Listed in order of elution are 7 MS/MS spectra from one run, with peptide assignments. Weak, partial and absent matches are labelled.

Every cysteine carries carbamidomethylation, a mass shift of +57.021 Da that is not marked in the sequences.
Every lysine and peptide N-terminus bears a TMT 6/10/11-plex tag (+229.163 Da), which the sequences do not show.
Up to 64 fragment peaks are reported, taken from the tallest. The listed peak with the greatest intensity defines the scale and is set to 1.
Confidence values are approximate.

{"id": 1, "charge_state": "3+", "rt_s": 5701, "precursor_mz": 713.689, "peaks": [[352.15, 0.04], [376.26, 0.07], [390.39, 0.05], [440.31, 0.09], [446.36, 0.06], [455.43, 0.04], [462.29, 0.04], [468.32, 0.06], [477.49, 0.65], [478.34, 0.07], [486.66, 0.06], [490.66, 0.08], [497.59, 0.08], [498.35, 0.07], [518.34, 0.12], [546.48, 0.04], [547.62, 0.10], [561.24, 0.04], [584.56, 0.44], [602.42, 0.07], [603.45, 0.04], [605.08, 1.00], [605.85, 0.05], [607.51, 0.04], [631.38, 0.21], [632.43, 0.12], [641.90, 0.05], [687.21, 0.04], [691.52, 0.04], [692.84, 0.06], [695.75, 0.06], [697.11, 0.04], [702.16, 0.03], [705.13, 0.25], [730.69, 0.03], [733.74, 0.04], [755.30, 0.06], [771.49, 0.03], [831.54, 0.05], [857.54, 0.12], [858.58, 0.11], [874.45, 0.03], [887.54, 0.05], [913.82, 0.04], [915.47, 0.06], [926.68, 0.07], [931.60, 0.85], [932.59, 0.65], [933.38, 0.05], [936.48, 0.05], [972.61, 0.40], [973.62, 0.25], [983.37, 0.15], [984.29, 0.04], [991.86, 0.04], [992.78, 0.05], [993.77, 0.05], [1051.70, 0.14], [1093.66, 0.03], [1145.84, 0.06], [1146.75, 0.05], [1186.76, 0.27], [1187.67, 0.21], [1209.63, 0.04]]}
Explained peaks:
446.36,y4
931.60,y9
641.90,y12++
390.39,b1
518.34,b2
631.38,b3
857.54,b5
1093.66,b7
605.08,b8++
983.37,b16++
547.62,b7++ or y5
932.59,y9 13C
Putative IDs:
* CQLPEDVDPTSVTSALR and a sodium ion in place of a proton (+21.982 Da), position not fixed by the fragments | 90%
Measured neutral mass: 2138.045 Da

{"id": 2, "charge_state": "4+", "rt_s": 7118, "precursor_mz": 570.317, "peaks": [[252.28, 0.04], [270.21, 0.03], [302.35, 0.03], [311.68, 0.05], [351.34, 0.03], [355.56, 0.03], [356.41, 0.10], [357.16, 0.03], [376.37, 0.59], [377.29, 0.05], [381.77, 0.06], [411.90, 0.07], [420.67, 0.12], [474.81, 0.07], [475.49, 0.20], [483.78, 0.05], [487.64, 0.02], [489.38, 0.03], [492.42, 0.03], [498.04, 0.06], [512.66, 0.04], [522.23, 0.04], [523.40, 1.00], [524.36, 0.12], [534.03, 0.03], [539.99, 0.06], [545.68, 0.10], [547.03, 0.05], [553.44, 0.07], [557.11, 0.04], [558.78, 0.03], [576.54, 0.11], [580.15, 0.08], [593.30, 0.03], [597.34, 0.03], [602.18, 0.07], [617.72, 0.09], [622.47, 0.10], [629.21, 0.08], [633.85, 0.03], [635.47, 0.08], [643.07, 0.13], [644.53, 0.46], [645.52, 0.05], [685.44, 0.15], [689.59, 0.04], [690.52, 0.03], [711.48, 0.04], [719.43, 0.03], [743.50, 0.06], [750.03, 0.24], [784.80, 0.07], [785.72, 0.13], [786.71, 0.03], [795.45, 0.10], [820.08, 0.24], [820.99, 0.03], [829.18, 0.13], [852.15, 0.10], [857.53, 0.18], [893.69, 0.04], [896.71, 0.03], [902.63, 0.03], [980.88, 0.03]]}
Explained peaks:
376.37,y1
475.49,y2
576.54,y3
689.59,y4
643.07,y9++
644.53,b4
743.50,b5
857.53,b6
795.45,b12++
852.15,b13++
902.63,b14++
377.29,y1 13C
645.52,b4 13C
Putative IDs:
* VSLDVNHFAPEELTVK plus a sodium ion in place of a proton (+21.982 Da), site not determined | 90%
Measured neutral mass: 2277.239 Da

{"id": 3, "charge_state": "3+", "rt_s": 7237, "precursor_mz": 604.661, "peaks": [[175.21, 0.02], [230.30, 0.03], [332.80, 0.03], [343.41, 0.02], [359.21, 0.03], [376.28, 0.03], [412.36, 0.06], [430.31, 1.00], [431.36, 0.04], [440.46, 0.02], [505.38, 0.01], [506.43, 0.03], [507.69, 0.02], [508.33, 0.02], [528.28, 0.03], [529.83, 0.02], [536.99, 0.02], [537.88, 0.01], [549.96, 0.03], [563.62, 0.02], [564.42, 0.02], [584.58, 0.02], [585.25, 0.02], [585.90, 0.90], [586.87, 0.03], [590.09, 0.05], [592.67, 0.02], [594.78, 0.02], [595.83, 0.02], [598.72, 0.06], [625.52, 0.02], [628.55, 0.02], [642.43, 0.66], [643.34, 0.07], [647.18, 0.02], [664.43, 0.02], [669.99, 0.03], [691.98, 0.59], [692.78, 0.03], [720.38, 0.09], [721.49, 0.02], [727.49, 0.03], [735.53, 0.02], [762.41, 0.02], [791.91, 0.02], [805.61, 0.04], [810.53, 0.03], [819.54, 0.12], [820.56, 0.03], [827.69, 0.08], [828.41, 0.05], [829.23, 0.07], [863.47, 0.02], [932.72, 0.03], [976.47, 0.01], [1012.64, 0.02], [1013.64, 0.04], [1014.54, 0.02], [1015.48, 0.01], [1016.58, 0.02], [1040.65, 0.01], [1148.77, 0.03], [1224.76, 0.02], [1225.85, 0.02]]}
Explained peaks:
175.21,y1
359.21,y3
430.31,y4
332.80,y6++
735.53,y13++
343.41,b1
506.43,b2
720.38,b4
932.72,b6
1148.77,b8
691.98,b10++
727.49,b11++
412.36,y4-H2O
810.53,b13-H2O++
819.54,b5 or b13++
431.36,y4 13C
721.49,b4 13C
Putative IDs:
* LYTLVLTDPDAPSR plus a sodium ion in place of a proton (+21.982 Da), site not determined | 90%
Measured neutral mass: 1810.961 Da

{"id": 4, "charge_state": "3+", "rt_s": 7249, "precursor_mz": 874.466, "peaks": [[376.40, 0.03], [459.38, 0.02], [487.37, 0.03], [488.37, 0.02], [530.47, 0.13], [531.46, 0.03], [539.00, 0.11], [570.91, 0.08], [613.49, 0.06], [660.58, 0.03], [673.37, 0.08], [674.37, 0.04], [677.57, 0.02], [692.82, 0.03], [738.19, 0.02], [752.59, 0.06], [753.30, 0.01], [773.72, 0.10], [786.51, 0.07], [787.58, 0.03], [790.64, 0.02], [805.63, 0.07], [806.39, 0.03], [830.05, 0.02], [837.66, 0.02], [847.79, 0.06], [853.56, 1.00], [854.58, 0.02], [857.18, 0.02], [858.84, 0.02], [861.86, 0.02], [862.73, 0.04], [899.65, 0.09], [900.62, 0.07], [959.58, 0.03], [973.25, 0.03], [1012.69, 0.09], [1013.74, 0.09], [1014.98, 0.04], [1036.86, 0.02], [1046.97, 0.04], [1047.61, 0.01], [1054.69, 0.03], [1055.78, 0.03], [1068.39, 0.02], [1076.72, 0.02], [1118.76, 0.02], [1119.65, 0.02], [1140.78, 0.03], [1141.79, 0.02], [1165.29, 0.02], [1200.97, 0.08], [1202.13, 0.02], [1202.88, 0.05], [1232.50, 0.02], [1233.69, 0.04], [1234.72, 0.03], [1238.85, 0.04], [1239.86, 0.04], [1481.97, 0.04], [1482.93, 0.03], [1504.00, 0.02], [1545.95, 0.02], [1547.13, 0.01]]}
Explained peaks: none made
Putative IDs: no confident match
Measured neutral mass: 2620.376 Da

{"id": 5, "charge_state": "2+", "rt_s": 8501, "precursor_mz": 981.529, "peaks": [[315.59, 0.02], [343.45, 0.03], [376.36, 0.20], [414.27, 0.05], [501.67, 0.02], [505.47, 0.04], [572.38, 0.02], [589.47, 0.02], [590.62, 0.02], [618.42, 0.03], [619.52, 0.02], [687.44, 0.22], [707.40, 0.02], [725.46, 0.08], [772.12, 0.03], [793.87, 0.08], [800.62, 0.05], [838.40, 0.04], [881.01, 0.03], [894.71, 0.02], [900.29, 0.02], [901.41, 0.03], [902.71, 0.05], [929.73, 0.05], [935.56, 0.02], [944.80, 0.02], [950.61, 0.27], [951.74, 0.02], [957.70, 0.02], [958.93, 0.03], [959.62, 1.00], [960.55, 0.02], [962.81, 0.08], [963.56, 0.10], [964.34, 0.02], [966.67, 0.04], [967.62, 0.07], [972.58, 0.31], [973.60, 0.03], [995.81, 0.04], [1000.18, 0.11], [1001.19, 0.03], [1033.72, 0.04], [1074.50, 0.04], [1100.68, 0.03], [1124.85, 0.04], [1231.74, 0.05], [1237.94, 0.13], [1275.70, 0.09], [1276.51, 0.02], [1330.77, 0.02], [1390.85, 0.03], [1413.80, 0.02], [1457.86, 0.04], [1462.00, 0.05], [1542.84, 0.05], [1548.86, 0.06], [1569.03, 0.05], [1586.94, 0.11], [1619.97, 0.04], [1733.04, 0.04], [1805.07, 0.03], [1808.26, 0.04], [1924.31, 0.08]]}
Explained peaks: none made
Putative IDs: none found
Measured neutral mass: 1961.043 Da

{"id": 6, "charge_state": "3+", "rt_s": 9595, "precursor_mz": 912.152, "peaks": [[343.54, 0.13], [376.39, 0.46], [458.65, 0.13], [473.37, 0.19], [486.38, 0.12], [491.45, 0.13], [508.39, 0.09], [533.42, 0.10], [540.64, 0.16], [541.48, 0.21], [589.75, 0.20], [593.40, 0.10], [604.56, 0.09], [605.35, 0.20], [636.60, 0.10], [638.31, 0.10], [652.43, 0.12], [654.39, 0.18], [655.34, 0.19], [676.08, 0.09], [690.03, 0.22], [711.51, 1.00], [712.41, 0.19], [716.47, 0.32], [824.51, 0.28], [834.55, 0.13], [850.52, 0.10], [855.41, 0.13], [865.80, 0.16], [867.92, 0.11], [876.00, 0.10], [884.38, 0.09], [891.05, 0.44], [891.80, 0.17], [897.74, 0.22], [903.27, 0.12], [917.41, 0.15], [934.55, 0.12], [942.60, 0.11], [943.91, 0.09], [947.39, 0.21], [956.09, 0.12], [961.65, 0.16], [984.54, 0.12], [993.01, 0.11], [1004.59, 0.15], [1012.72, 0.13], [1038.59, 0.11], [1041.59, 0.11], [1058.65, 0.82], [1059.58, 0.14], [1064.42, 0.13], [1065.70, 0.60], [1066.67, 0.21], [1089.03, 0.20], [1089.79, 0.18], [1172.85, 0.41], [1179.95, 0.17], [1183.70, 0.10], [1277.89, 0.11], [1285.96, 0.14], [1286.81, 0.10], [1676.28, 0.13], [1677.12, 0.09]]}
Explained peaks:
376.39,y1
491.45,y2
654.39,y3
711.51,y4
824.51,y5
961.65,y6
1058.65,y7
1172.85,y8
1285.96,y9
343.54,b1
605.35,b3
934.55,b6
1277.89,b9
690.03,b10++
956.09,b15++
1012.72,b16++
473.37,y2-H2O or b2-NH3
716.47,b4-H2O or b11-H2O++
1065.70,b7 or y17++
712.41,y4 13C
1059.58,y7 13C
1286.81,y9 13C
Putative IDs:
* LM[Oxidation]N[Deamidated]ESLMLVTALNPHIGYDK | 95%
Explained intensity: 51%
Bonds covered: 14 of 19
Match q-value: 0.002
Measured neutral mass: 2733.434 Da

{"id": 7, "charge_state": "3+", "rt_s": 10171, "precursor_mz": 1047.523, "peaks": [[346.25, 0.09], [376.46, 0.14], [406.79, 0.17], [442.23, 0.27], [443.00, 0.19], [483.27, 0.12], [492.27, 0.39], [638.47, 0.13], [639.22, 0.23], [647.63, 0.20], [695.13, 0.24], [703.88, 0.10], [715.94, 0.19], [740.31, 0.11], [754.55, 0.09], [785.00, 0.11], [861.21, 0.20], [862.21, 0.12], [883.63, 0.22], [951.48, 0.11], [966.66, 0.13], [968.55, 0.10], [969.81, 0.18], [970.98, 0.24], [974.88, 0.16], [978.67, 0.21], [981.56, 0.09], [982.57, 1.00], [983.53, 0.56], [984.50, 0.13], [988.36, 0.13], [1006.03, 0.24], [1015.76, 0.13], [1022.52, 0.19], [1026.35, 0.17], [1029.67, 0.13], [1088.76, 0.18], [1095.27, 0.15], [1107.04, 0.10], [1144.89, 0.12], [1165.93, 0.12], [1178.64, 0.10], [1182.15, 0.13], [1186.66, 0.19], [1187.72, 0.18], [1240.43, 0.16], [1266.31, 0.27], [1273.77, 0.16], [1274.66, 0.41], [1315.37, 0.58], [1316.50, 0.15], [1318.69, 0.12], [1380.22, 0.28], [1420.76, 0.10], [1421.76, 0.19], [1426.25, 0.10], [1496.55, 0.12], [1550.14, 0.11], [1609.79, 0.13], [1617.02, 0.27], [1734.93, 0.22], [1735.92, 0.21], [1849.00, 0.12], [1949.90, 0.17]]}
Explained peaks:
966.66,y8
1186.66,y10
1273.77,y11
1420.76,y12
1734.93,y15
406.79,b5++
883.63,b6
982.57,b7
647.63,b10++
861.21,b14++
1315.37,b22++
1496.55,b25++
983.53,b7 13C
1187.72,y10 13C
1735.92,y15 13C
Putative IDs:
* THTQDAVPLTLGQEFSGYVQQVQYAM | 99%
Explained intensity: 34%
Bonds covered: 11 of 25
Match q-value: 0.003
Measured neutral mass: 3139.547 Da
Specificity: one end was not made by the enzyme

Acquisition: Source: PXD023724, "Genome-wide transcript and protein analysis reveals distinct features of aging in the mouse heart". Origin (species): Mus musculus. Cross-sectional aging study of hearts from genetically diverse Diversity Outbred mice at 6, 12 and 18 months of age, combining transcriptome and TMT proteome data to find age-related changes and genetic loci modulating them. Ten mice of mixed age and sex were labelled per TMT 10-plex batch, and each batch was fractionated. Conditions of this sample: strain: Diversity Outbred; material: heart; mixed in run: 10 mice of ages 6, 12 and 18 months, both sexes. Digestion: trypsin. Instrument used: Orbitrap Fusion. Fragmentation used: CID. MS2 resolution: low (0.5 m/z tolerance).